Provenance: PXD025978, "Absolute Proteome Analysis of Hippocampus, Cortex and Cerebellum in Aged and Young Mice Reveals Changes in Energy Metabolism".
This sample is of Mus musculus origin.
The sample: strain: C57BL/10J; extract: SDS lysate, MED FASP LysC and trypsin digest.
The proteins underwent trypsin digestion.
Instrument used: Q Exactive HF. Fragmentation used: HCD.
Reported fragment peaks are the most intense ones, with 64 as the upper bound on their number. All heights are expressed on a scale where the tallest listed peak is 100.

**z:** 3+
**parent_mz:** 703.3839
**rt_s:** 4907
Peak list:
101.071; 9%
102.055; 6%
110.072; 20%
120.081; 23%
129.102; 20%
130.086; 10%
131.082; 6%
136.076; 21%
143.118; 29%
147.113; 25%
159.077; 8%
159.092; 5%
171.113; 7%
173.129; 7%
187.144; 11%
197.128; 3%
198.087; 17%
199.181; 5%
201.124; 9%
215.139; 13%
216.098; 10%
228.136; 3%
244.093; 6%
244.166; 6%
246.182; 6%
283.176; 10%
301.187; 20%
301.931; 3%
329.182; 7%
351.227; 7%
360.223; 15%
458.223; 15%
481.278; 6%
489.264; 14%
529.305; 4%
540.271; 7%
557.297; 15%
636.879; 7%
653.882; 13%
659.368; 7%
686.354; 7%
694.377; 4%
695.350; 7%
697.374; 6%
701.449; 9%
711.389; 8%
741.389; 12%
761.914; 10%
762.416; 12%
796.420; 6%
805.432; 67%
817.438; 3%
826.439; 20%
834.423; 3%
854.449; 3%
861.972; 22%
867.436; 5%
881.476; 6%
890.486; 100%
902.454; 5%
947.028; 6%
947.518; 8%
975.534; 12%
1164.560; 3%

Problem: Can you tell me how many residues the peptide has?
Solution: It contains 19 residues.

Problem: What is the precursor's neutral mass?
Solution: The expression (m/z − 1.00728) × 3 evaluates to 2107.130 Da.

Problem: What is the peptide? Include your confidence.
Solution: GTGIGISTDILTYDIRERK (99%)

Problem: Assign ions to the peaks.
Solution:
147.113,y1
701.449,y5
351.227,y5 2+
653.882,y10 2+
711.389,y11 2+
761.914,y12 2+
805.432,y13 2+
861.972,y14 2+
890.486,y15 2+
947.028,y16 2+
975.534,y17 2+
159.077,b2
216.098,b3
329.182,b4
129.102,y1-H2O
130.086,y1-NH3
796.420,y13-H2O 2+
881.476,y15-H2O 2+
198.087,b3-H2O
481.278,b6-H2O
131.082,a2
301.187,a4
697.374,prec-H2O 3+
143.118,internal-GI-CO
171.113,internal-GI
173.129,internal-IS-CO
187.144,internal-LT-CO
197.128,internal-LT-H2O
201.124,internal-IS
215.139,internal-LT
228.136,internal-GIG
102.055,immonium E
136.076,immonium Y
762.416,y12 2+ M+1